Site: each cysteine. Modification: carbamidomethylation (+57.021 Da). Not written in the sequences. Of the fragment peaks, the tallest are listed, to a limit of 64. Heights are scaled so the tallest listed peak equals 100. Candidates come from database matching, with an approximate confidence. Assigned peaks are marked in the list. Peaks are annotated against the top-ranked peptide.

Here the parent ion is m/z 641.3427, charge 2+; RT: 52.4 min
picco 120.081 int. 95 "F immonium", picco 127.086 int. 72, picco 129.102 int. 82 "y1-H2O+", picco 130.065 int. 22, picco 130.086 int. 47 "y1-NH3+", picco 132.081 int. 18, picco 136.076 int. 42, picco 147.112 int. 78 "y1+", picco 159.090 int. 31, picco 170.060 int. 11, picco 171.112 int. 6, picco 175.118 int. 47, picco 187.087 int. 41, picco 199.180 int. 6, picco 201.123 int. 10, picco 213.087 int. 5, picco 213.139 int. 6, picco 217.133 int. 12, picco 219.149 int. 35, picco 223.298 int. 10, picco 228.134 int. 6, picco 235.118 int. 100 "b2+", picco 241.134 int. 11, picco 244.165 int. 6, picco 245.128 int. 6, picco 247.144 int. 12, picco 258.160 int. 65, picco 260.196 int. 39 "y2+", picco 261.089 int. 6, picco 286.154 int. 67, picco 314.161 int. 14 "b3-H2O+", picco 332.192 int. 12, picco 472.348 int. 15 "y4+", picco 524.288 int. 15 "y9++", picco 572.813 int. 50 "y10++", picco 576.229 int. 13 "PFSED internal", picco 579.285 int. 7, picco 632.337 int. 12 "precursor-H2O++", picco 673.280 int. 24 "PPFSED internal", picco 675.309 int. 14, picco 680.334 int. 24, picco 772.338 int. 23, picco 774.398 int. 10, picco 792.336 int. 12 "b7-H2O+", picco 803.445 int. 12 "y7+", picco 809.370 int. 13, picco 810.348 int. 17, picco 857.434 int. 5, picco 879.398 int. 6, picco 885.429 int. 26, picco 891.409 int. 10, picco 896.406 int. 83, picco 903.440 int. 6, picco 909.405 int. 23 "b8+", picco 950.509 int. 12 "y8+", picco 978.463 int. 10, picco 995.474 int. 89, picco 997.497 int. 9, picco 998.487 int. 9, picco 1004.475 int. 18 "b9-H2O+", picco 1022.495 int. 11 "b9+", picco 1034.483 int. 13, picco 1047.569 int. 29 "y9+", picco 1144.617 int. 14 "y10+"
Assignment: HPPFSEDVLLK [99%]
Elemental formula: C60H92N14O17
Monoisotopic mass: 1280.6765 Da
Precursor error: -4.4 ppm
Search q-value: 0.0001
Source protein: Sorting nexin-8 (Snx8, Q8CFD4)
Position in protein: 157-167
Taxon: Mus musculus
Probably mixed in: VWVSETFQER [z=2] - y1+ = 175.118, b2+ = 286.154, y4+ = 579.285, y5+ = 680.334, y7+ = 896.406, y8+ = 995.474

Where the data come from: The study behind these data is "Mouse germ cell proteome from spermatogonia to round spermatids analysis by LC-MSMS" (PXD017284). This sample is of Mus musculus origin. Recorded for this sample: material: male germ cells; fraction: fraction 2. The digestion used trypsin. Instrument and fragmentation method: Q Exactive HF, HCD.